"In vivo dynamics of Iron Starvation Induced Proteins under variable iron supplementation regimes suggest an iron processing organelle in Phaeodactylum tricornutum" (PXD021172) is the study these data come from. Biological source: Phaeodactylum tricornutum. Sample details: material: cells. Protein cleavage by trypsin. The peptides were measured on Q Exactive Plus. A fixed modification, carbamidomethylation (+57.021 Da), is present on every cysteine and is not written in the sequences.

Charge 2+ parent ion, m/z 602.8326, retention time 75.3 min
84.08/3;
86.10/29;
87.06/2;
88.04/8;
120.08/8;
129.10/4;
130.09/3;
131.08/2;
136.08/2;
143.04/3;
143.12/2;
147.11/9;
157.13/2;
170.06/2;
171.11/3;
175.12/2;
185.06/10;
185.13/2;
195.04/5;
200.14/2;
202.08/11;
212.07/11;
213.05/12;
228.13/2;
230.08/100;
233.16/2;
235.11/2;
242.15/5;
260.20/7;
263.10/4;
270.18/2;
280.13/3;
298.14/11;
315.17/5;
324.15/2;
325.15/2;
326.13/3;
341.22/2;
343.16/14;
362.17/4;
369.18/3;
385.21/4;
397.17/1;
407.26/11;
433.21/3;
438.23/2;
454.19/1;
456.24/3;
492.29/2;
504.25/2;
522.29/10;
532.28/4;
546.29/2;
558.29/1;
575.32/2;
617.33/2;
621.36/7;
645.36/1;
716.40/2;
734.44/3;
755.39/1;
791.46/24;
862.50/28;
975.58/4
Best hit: DNIAGLVDFLK, 0.99
Modified residues: none | Precursor mass error: +0.6 ppm | Share of listed intensity explained: 83% | Cleavages seen: 9 of 10 | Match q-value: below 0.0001 | Species: Phaeodactylum tricornutum | Neutral mass: 1203.651 Da | Residues the ladder does not order: D1-N2
Annotated peaks: 147.11 y1; 260.20 y2; 407.26 y3; 522.29 y4; 621.36 y5; 734.44 y6; 791.46 y7; 862.50 y8; 975.58 y9; 230.08 b2; 343.16 b3; 129.10 y1-H2O; 130.09 y1-NH3; 212.07 b2-H2O; 213.05 b2-NH3; 325.15 b3-H2O; 326.13 b3-NH3; 397.17 b4-NH3; 454.19 b5-NH3; 88.04 a1; 202.08 a2; 315.17 a3; 143.12 internal GL-CO; 157.13 internal IA-CO; 171.11 internal GL; 185.13 internal IA; 200.14 internal NI-CO; 228.13 internal NI; 235.11 internal DF-CO; 242.15 internal IAG; 263.10 internal DF; 270.18 internal GLV; 341.22 internal AGLV; 362.17 internal VDF; 385.21 internal GLVD; 84.08 K-NH3 immonium; 86.10 L/I immonium; 87.06 N immonium; 120.08 F immonium